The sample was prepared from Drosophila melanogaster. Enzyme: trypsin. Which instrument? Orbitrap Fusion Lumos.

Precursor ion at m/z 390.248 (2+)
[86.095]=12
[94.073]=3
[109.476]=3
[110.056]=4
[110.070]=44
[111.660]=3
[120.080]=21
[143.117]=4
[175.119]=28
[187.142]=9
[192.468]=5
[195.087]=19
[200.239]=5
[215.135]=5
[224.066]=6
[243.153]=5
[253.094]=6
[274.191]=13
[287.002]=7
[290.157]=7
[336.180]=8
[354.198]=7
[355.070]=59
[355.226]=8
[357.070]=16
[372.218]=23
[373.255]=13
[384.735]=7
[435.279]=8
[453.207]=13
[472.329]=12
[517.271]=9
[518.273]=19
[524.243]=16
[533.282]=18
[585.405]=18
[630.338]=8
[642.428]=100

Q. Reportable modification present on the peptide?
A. No modifications to list.

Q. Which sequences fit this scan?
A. HGIALLR
ID confidence: 95%

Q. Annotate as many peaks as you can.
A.
175.119 → y1
472.329 → y4
585.405 → y5
642.428 → y6
195.087 → b2
290.157 → b3-18
86.095 → immonium L/I
110.070 → immonium H

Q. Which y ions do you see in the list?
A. y1, y4, y5 and y6.

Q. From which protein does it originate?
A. GH14121p (Dmel\CG8043, Q9VHN4), residues 302 to 308.

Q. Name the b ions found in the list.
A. b2.

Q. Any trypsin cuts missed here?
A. No missed sites.